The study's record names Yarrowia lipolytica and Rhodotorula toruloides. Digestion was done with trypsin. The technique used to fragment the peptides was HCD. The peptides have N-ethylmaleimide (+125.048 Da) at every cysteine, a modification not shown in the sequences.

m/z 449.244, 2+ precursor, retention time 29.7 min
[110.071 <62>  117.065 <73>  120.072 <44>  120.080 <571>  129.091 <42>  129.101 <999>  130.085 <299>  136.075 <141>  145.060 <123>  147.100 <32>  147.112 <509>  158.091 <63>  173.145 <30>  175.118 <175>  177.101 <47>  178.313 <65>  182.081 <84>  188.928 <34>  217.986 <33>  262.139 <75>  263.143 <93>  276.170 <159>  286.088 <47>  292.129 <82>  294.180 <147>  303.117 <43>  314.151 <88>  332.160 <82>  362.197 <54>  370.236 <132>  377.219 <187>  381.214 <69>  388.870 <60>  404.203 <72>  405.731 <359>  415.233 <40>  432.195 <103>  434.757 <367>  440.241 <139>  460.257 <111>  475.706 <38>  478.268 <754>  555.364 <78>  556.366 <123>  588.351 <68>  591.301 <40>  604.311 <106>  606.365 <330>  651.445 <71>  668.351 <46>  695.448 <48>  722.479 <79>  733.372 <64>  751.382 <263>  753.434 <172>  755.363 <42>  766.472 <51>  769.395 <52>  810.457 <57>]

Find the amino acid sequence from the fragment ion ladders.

The neutral mass is 896.473 Da for the 2+ precursor at m/z 449.244.

From the C-terminus, the y series, with water plus one proton (19.018) as its origin:
y1 147.112: +128.094 = K
y2 294.180: +147.068 = F
y3 381.214: +87.034 = S
y4 478.268: +97.054 = P
y5 606.365: +128.097 = K
y6 753.434: +147.069 = F
y7 810.457: +57.023 = G
Remaining mass between the last y ion and MH+: 87.02 = S

b series, read from the N-terminus, beginning at a proton (1.007):
b2 145.060: +144.053 = a mass that would fit G + S
b3 292.129: +147.069 = F
b 604.311: +312.182 = a gap that this step does not resolve
b 751.382: +147.071 = F
Mass difference, last b ion to MH+ minus H2O: 128.09 = K

The peptide that matches is SGFKPSFK, with a calculated mass of 896.476 Da.

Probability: 0.99
Ions assigned: a2 (117.07), imm F (120.08), y1-H2O (129.10), y1-NH3 (130.09), b2 (145.06), y1 (147.11), y2-H2O (276.17), b3 (292.13), y2 (294.18), PSF-H2O internal (314.15), PSF internal (332.16), y6++ (377.22), y3 (381.21), y7++ (405.73), parent-H2O++ (440.24), y4-H2O (460.26), y4 (478.27), y5-H2O (588.35), b6 (604.31), y5 (606.37), b7-H2O (733.37), b7 (751.38), y6 (753.43), y7 (810.46)